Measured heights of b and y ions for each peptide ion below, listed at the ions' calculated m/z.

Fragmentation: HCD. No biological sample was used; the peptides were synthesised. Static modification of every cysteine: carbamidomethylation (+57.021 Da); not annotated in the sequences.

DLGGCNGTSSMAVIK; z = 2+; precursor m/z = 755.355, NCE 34
147.113 999 y1
229.118 473 b2
260.197 476 y2
286.140 93 b3
343.161 83 b4
359.265 84 y3
430.302 139 y4
561.343 62 y5
648.375 79 y6
735.407 65 y7

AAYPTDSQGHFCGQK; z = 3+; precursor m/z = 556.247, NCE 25
143.081 24 b2
306.145 63 b3
524.735 17 y9 2+
582.249 38 y10 2+
632.772 97 y11 2+
639.292 32 y5
681.299 999 y12 2+
762.830 204 y13 2+
798.349 31 y14 2+
833.372 19 y7

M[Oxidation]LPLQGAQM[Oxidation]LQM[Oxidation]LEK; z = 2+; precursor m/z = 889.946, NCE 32
147.113 244 y1
261.127 485 b2
276.155 168 y2
358.180 242 b3
389.239 161 y3
471.264 127 b4
536.275 230 y4
599.322 109 b5
654.818 187 y11 2+
656.344 54 b6
664.333 237 y5
711.360 133 y12 2+
759.886 999 y13 2+
777.417 199 y6
816.428 29 y14 2+
855.439 77 b8
924.453 175 y7
1123.549 111 y9
1180.570 718 y10
1243.617 46 b11
1308.629 244 y11
1421.713 71 y12
1518.766 313 y13

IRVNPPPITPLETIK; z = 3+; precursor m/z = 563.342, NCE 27
147.113 575 y1
260.197 210 y2
290.682 197 b5 2+
339.208 859 b6 2+
350.716 408 y6 2+
387.735 999 b7 2+
401.239 194 y7 2+
444.277 397 b8 2+
494.801 276 b9 2+
554.834 505 y10 2+
580.357 733 b5
700.424 789 y6
801.472 697 y7
914.556 355 y8
1011.608 217 y9

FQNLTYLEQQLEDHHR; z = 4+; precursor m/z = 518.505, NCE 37
156.593 4 y2 2+
175.119 629 y1
225.122 171 y3 2+
276.134 679 b2
282.635 52 y4 2+
312.178 582 y2
347.157 68 y5 2+
390.177 530 b3
403.699 148 y6 2+
449.237 999 y3
467.728 73 y7 2+
503.261 166 b4
531.757 67 y8 2+
564.264 446 y4
596.279 270 y9 2+
604.309 125 b5
652.821 144 y10 2+
693.306 546 y5
767.372 77 b6
806.390 464 y6
934.449 218 y7
1062.508 65 y8
1191.550 47 y9

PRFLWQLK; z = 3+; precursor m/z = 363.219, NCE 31
127.584 14 b2 2+
147.113 314 y1
194.631 1 y3 2+
201.118 70 b3 2+
254.161 999 b2
257.660 13 b4 2+
260.197 268 y2
287.671 2 y4 2+
350.700 67 b5 2+
388.255 100 y3
401.230 503 b3
414.729 13 b6 2+
495.798 38 y7 2+
514.314 499 b4
574.335 165 y4
687.419 9 y5
700.393 86 b5
828.452 29 b6
834.487 2 y6

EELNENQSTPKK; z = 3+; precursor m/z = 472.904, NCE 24
147.113 47 y1
186.634 12 y3 2+
237.158 18 y4 2+
259.092 73 b2
275.208 9 y2
280.674 13 y5 2+
344.703 30 y6 2+
372.261 123 y3
401.725 152 y7 2+
466.246 304 y8 2+
473.308 47 y4
523.267 999 y9 2+
560.340 124 y5
579.809 646 y10 2+
615.262 15 b5
644.331 37 y11 2+
688.399 40 y6
729.305 3 b6
802.442 56 y7
931.484 24 y8
1045.527 5 y9